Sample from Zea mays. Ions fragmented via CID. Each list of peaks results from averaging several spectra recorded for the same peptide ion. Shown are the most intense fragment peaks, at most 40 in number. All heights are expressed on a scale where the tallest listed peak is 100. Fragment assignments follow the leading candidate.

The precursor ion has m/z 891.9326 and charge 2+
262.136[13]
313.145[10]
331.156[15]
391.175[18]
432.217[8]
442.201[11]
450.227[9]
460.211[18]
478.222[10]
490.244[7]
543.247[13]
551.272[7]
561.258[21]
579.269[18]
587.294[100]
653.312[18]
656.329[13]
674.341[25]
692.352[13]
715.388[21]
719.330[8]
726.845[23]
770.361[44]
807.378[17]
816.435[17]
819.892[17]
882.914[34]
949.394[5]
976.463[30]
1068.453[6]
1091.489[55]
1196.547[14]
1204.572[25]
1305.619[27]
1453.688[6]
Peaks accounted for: y2+ +DK 262.136, y3+ +E 391.175, y4+ +V 490.244, y5+ +P 587.294, y6+ +K 715.388, y7+ +T 816.435, y8+ +C(cam) 976.463, y9+ +D 1091.489, y10+ +I 1204.572, y11+ +T 1305.619, y11++ 653.312, y12++ +F 726.845, y13++ +S 770.361, y14++ +V 819.892, b4+ 331.156, b5+ +F 478.222, b6+ +T 579.269, b7+ +I 692.352, b8+ +D 807.378, b10+ +C(cam)T 1068.453, b11+ +K 1196.547, b4-H2O+ 313.145, b5-H2O+ 460.211, b6-H2O+ 561.258, b7-H2O+ 674.341, b9-H2O+ 949.394, a5+ 450.227, a6+ 551.272, p-H2O++ 882.914
Shortlist:
* GSVSFTIDC(cam)TKPVEDK: 99%
Modified residues: carbamidomethylation on C9
Formula: C76H123N19O28S
Calculated mass: 1781.8506 Da
Explained intensity: 91%
Bond coverage: 13 of 15
Order not shown by the fragments: G1-S2, D15-K16